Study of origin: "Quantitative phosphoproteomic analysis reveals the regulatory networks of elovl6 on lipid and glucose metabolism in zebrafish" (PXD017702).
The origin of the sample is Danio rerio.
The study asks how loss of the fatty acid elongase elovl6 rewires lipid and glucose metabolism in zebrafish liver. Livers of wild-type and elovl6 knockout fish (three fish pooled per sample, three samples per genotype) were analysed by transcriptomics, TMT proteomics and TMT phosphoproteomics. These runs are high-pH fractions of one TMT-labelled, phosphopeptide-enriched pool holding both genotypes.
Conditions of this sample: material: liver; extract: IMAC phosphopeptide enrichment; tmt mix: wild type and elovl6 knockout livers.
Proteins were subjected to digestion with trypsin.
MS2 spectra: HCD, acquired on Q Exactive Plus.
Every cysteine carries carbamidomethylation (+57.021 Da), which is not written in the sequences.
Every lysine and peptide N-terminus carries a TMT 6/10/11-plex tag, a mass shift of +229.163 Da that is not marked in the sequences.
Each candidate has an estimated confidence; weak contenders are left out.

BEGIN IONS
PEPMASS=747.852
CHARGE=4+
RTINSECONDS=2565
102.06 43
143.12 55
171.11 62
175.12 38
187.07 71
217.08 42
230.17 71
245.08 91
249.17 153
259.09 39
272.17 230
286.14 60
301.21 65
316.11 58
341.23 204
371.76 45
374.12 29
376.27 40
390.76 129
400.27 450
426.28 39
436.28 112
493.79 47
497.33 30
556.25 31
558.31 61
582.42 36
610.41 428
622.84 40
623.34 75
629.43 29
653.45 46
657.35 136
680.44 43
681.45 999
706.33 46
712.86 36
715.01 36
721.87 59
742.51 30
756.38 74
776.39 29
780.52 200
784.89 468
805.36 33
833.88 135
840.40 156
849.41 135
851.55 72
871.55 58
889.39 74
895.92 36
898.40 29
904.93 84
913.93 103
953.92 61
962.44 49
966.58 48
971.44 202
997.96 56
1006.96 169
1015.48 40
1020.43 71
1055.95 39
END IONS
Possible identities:
- AVPIAVADEEGS[+79.9663]ES[+79.9663]EEDELKPR 0.99
Chemical formula: C115[13C]8H202N28[15N]2O51P2
Share of listed intensity explained: 63%
Identified fragments:
102.06 → E immonium
143.12 → internal AV-28
171.11 → internal AV
175.12 → y1
187.07 → internal AD
217.08 → internal DE-28
230.17 → cleaved tag
245.08 → internal DE
259.09 → internal EE
272.17 → y2
286.14 → internal VAD
301.21 → b1
316.11 → internal ADE
371.76 → y4(2+)
374.12 → internal DEE
400.27 → b2
436.28 → y5(2+)
493.79 → y6(2+)
497.33 → b3
558.31 → y7(2+)
582.42 → a4
610.41 → b4
622.84 → y8(2+)
629.43 → y3
653.45 → a5
657.35 → y9-98(2+)
681.45 → b5
706.33 → y9(2+)
721.87 → y10-98(2+)
742.51 → y4
780.52 → b6
805.36 → y11-98(2+)
833.88 → y12-98(2+)
851.55 → b7
871.55 → y5
898.40 → y13-98(2+)
966.58 → b8
1020.43 → y15-98(2+)
1055.95 → y16-98(2+)